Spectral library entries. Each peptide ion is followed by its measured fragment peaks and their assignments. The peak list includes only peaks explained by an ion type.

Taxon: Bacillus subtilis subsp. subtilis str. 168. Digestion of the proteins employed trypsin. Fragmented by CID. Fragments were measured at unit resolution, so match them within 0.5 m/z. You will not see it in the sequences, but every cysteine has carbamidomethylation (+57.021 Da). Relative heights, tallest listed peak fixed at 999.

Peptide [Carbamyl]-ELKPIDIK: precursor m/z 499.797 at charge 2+
147.11 26 y1
172.98 34 b1
242.14 131 y2-H2O
258.15 23 a2
260.17 665 y2
386.22 107 a3
413.82 218 y7^2
490.99 503 precursor-H2O^2
585.32 346 y5
586.16 37 y5 M+1
696.44 106 y6-NH3
713.51 47 y6
721.41 42 b6-H2O
722.38 88 b6-NH3
739.38 999 b6
740.51 218 b6 M+1
826.61 36 y7
852.59 32 b7
Reliability: 0.90